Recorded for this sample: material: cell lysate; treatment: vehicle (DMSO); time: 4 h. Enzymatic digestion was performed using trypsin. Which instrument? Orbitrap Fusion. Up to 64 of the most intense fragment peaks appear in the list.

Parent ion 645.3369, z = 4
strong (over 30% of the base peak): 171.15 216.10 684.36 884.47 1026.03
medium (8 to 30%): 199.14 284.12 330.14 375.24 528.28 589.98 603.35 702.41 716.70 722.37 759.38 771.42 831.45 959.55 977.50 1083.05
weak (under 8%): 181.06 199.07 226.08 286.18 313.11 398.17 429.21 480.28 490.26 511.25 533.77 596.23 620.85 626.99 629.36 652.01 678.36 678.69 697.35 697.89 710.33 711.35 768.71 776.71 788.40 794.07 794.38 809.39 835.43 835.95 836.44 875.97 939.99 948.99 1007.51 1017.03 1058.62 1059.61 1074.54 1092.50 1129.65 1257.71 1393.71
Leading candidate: VVSQNPGEPEFHQAVKEVLDSLR
Estimated probability: 99%
Monoisotopic mass: 2577.3187 Da
Precursor error: -0.1 ppm
Matched intensity: 84%
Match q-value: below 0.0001
Neutral mass: 2577.318 Da
Fragment annotation: 171.15 is a2, 199.14 is b2, 216.10 is SQ internal, 284.12 is PGE internal, 286.18 is b3, 330.14 is SQN internal, 375.24 is y3, 398.17 is NPGE internal, 429.21 is VSQN internal, 480.28 is y8(2+), 490.26 is y4, 511.25 is b5-NH3, 528.28 is b5, 589.98 is y15(3+), 603.35 is y5, 620.85 is y11-NH3(2+), 629.36 is y11(2+), 652.01 is y17(3+), 684.36 is y18(3+), 697.89 is y12(2+), 702.41 is y6, 710.33 is PEFHQA internal, 722.37 is y19(3+), 771.42 is y13(2+), 794.07 is y21(3+), 831.45 is y7, 835.95 is y14(2+), 875.97 is y15-NH3(2+), 884.47 is y15(2+), 939.99 is y16-H2O(2+), 948.99 is y16(2+), 959.55 is y8, 977.50 is y17(2+), 1017.03 is y18-H2O(2+), 1026.03 is y18(2+), 1058.62 is y9, 1074.54 is y19-NH3(2+), 1083.05 is y19(2+), 1129.65 is y10, 1257.71 is y11